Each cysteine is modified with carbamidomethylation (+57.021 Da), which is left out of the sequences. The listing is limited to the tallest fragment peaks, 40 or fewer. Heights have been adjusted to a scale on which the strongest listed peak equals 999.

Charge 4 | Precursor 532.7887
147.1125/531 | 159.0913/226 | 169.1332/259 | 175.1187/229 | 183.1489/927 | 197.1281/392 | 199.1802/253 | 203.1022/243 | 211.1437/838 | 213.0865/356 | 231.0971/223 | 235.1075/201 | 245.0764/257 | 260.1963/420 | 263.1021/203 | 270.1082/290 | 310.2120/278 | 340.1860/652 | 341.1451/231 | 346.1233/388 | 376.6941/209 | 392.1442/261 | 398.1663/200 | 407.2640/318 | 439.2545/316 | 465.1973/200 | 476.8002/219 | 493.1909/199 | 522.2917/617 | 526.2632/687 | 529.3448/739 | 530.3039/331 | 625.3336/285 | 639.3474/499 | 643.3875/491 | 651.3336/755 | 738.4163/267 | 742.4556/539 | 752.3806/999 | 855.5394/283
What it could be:
  VPLEWIKPDGAGLTEDFIK: firm, 99%
Bonds covered: 11 of 18 | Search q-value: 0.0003 | Neutral mass: 2127.126 Da
Matched peaks:
mz,ion
147.1125,y1
260.1963,y2
407.2640,y3
522.2917,y4
651.3336,y5
752.3806,y6
376.6941,y6^2
197.1281,b2
310.2120,b3
439.2545,b4
625.3336,b5
738.4163,b6
169.1332,a2
270.1082,int(PDG)
340.1860,int(PLE)
341.1451,int(PDGA)
346.1233,int(TED)
392.1442,int(EDF)
398.1663,int(PDGAG)
493.1909,int(TEDF)
526.2632,int(PLEW)
639.3474,int(PLEWI)
159.0913,immonium W

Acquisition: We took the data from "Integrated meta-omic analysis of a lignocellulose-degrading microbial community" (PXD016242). Conditions of this sample: organism: SEM1b microbial consortium (Ruminiclostridium thermocellum, Coprothermobacter proteolyticus, Methanothermobacter thermautotrophicus and others); material: cells from culture; medium: spruce cellulose medium; time: 18 h. The protease used was trypsin. Peptides were fragmented with HCD and the spectra were recorded on Q Exactive.